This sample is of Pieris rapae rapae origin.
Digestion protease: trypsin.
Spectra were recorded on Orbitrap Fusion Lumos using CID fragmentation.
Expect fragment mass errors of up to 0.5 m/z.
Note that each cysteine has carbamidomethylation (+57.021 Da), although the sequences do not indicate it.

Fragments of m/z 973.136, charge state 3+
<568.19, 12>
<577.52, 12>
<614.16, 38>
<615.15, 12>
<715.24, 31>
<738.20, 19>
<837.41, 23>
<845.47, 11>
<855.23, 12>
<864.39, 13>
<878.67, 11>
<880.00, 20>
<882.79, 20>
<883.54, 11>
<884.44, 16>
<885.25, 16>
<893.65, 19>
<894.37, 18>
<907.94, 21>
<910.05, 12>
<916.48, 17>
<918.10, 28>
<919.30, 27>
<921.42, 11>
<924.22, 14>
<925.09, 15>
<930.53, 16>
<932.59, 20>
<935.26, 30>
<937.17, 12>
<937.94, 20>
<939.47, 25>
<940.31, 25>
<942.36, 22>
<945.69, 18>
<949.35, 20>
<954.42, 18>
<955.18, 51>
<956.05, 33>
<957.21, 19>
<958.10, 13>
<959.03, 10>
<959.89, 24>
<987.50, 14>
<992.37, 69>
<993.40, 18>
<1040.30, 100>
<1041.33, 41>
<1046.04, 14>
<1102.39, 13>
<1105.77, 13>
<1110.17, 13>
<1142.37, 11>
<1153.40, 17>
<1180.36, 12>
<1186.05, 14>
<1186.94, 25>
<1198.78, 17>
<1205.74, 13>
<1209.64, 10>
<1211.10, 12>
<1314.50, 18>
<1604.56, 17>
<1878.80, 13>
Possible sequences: {"VYWVCNLPGESWICLPDLTPDQVR": "90%"}
Calculated mass: 2916.3939 Da
Backbone bonds with an ion: 7 of 23
Neutral mass: 2916.386 Da
Order not shown by the fragments: V1-C5, N6-L7, P8-I13, P16-L18, P20-R24
Annotated peaks: y5 (614.16), y5+i (615.15), y6 (715.24), b14(2+) (882.79), b15-H2O(2+) (930.53), b7 (935.26), b15(2+) (939.47), y17(2+) (992.37), y9 (1040.30), y9+i (1041.33), b18(2+) (1102.39), y19(2+) (1105.77), y10 (1153.40), b13 (1604.56)